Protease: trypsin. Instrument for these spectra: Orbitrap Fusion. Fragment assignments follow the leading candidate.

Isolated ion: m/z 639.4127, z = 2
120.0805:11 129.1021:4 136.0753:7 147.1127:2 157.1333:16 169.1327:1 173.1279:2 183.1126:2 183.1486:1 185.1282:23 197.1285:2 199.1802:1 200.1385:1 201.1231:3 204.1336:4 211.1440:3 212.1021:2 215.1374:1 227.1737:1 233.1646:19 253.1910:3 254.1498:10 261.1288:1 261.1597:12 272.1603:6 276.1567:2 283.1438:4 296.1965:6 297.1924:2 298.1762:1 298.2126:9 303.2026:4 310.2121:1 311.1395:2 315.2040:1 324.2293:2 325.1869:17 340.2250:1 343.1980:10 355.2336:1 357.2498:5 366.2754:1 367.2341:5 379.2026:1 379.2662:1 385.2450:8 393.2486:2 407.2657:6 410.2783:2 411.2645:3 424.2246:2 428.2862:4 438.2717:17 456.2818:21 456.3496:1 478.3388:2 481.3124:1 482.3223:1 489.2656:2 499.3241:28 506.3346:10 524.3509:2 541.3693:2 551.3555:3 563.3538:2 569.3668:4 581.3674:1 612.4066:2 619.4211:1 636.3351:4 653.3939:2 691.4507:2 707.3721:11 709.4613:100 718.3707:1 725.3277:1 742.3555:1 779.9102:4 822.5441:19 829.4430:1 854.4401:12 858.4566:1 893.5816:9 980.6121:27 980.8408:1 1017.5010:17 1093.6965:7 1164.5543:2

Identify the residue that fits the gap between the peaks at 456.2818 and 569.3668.
Between the peaks lies a gap of 113.0850, matching leucine or isoleucine (L/I), for which the residue mass is 113.0841.

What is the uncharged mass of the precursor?
Neutral mass = 2 × (m/z − 1.00728) = 1276.811 Da.

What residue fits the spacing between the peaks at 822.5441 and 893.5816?
The spacing comes out at 71.0375. That corresponds to alanine (A), residue mass 71.0371.

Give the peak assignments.
709.4613 y7, 499.3241 y5, 980.6121 y10, 185.1282 b2, 456.2818 b5, 822.5441 y8, 438.2717 b5-H2O, 157.1333 a2, 506.3346 int. PLPVV, 254.1498 int. LSA-H2O, 893.5816 y9, 298.2126 b3, 385.2450 b4, 1093.6965 y11, 272.1603 int. LSA, 296.1965 int. PVV, 407.2657 int. PLPV, 357.2498 a4, 367.2341 b4-H2O, 303.2026 y3, 428.2862 a5, 569.3668 b6, 204.1336 y2, 129.1021 y1-H2O, 201.1231 int. LS, 211.1440 int. IP, 551.3555 b6-H2O, 563.3538 int. PLPVVG, 197.1285 int. PV, 541.3693 a6, 147.1127 y1, 324.2293 int. IPL, 183.1126 int. LS-H2O, 612.4066 y6, 173.1279 int. LS-CO, 199.1802 int. LL-CO, 355.2336 y7++, 169.1327 int. PV-CO, 183.1486 int. IP-CO, 227.1737 int. LL, 310.2121 int. LPV

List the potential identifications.
* ALLSAIPLPVVGK, very strong
Probable co-eluting peptide: LFYFAFNVEK, charge 2, m/z 639.33; its peaks: 261.1597 b2, 276.1567 y2, 424.2246 b3, 489.2656 y4, 636.3351 y5, 707.3721 y6, 854.4401 y7, 1017.5010 y8